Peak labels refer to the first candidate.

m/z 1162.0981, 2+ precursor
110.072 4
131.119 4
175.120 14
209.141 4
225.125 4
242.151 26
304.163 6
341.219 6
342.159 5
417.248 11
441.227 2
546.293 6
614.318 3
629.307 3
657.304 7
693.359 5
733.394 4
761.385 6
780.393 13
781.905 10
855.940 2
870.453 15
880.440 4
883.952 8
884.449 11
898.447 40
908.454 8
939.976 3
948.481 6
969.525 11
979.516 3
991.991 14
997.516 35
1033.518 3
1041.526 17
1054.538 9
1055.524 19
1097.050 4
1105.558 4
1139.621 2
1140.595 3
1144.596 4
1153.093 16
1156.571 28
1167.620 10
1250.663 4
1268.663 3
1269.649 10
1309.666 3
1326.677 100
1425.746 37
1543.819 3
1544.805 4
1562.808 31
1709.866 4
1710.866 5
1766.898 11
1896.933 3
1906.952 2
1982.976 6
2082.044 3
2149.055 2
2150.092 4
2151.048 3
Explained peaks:
y1 +R	175.12
y2 +E	304.16
y3 +I	417.25
y4 +E	546.29
y5 +F	693.36
y6 +S	780.39
y7 +Q	908.45
y8 +F	1055.52
y9 +T	1156.57
y10 +L	1269.65
y11 +G	1326.68
y12 +V	1425.75
y13 +H	1562.81
y13^2	781.91
y14 +F	1709.87
y15 +G	1766.90
y15^2	883.95
y16^2 +E	948.48
y17 +S	1982.98
y17^2	991.99
y18 +V	2082.04
y18^2	1041.53
y19^2 +Q	1105.56
b2 +IQ	242.15
b3 +V	341.22
b6 +SEG	614.32
b7 +F	761.39
b8 +H	898.45
b9 +V	997.52
b10 +G	1054.54
b11 +L	1167.62
b12 +T	1268.66
b17	1906.95
y13-18	1544.81
y19-17^2	1097.05
b2-17	225.13
b8-18	880.44
b12-18	1250.66
a7	733.39
a8	870.45
a9	969.53
a11	1139.62
prec-18^2	1153.09
int GFH	342.16
int GFHV	441.23
H immonium	110.07
y15^2 M+1	884.45
y14 M+1	1710.87
Best candidate: IQVSEGFHVGLTFQSFEIER
Match probability: 0.99
Other contenders: none
Theoretical neutral mass: 2322.1644 Da; Share of listed intensity explained: 92%; Backbone bonds with an ion: 19 of 19; From protein: Bone morphogenetic protein 1 (BMP1, P13497)

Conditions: Source species: Homo sapiens. The sample was digested using trypsin. Fragmentation was done with HCD.